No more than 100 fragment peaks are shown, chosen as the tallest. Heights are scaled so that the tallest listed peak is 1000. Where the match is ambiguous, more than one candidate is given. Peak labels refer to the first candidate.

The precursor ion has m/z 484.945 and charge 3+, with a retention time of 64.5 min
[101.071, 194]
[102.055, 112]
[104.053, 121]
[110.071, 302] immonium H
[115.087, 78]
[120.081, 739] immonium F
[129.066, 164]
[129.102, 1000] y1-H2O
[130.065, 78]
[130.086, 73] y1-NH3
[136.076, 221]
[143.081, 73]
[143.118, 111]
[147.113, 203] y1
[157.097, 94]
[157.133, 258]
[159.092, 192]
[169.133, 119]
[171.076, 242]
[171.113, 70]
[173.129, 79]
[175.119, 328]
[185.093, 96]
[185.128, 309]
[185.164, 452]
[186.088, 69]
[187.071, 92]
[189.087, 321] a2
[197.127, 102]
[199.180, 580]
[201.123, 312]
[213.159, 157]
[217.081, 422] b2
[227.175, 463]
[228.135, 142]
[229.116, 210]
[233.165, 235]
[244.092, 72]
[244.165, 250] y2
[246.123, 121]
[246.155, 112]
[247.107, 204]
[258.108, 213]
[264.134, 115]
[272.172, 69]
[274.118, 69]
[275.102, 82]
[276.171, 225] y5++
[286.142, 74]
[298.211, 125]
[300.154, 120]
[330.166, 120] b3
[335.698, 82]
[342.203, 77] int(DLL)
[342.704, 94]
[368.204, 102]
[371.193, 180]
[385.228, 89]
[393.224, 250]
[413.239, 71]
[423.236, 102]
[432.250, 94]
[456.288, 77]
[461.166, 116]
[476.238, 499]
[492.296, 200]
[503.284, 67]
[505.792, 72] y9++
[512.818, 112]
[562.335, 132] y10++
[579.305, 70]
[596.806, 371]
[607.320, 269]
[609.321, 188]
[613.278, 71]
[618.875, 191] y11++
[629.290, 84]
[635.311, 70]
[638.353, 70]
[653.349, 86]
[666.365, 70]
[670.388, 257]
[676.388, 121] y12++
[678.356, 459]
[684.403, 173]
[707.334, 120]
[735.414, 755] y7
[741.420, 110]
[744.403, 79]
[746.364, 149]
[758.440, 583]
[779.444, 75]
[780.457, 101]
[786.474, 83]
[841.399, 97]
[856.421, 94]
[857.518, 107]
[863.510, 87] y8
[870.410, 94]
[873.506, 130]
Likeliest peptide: TDLLFKPSGLHPK
Estimated probability: 0.99
Modified residues: none; Bond coverage: 9 of 12; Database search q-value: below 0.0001; From protein: Glycosyl hydrolase family 32 N-terminal domain-containing protein (RL0798, Q1ML62); Position in protein: 8-20; Measured neutral mass: 1451.813 Da

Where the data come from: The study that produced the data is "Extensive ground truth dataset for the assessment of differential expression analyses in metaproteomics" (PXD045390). Protein cleavage by trypsin. The peptide ions were fragmented by HCD; the mass spectrometer was Orbitrap Exploris 480.